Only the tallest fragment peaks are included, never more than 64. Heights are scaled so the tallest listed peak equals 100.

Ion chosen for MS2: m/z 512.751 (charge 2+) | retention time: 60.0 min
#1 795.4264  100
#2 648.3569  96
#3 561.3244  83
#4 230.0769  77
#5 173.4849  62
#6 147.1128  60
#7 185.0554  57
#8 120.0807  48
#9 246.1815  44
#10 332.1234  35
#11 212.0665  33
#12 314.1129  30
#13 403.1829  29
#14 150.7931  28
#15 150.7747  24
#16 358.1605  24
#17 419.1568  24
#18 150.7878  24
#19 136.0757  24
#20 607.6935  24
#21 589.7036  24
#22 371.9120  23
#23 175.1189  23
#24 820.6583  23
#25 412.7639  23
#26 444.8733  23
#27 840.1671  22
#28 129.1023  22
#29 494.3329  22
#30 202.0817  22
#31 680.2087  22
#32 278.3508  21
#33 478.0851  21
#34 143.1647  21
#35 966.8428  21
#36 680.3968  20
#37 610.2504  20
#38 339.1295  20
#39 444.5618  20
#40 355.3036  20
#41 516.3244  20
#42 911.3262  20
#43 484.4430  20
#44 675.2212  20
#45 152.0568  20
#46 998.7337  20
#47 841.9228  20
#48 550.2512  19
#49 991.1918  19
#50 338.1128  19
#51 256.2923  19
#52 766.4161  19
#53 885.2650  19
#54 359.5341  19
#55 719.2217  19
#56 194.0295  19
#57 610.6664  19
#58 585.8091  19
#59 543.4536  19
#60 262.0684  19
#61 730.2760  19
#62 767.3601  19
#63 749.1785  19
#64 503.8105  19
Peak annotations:
  120.0807 immonium F
  129.1023 y1-H2O
  147.1128 y1
  202.0817 a2
  212.0665 b2-H2O
  230.0769 b2
  246.1815 y2
  403.1829 int. SSDL
  561.3244 y5
  648.3569 y6
  795.4264 y7
Likeliest peptide: DNFSSDLVK
Assignment confidence: 99%
Modifications: none; Matched intensity: 34%; Bond coverage: 5 of 8; Neutral mass: 1023.487 Da

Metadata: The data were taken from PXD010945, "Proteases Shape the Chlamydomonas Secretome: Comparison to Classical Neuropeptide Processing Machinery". The sample comes from Chlamydomonas reinhardtii. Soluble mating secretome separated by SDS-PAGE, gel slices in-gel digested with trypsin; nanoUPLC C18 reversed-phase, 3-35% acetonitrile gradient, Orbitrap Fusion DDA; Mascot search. Recorded for this sample: material: soluble secretome of mating gametes; extract: SDS-PAGE gel slice, tryptic digest. For digestion, trypsin was used. The mass spectrometer was Orbitrap Fusion.